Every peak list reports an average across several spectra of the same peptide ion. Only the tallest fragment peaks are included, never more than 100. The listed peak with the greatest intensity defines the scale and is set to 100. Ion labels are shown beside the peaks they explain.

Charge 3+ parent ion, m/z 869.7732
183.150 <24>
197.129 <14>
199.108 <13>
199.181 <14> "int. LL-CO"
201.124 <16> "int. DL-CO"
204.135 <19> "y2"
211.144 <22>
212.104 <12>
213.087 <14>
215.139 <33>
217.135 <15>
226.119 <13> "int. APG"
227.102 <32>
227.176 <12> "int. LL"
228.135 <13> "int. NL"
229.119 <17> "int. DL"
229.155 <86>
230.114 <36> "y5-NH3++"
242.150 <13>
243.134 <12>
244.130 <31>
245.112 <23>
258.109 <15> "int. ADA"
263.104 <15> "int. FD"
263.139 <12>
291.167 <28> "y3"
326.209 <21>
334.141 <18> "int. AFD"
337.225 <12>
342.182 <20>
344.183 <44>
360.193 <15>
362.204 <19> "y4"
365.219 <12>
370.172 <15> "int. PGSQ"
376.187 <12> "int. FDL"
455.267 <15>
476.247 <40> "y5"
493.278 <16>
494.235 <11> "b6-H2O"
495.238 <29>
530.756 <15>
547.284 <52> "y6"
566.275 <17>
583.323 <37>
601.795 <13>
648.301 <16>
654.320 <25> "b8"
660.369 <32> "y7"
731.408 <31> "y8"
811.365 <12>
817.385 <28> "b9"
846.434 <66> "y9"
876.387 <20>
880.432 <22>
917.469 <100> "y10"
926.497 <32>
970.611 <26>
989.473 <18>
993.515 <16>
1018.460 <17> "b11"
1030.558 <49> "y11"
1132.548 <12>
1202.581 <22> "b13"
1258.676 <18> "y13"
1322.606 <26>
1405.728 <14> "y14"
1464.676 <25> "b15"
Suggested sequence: AAPGSQAAYSNLAFDLLADALANASGK
Est. probability: 99%
Share of listed intensity explained: 49%
Backbone bonds with an ion: 16 of 26
Protein's organism: Escherichia coli

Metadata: The sample was prepared from Escherichia coli. Which fragmentation method? HCD.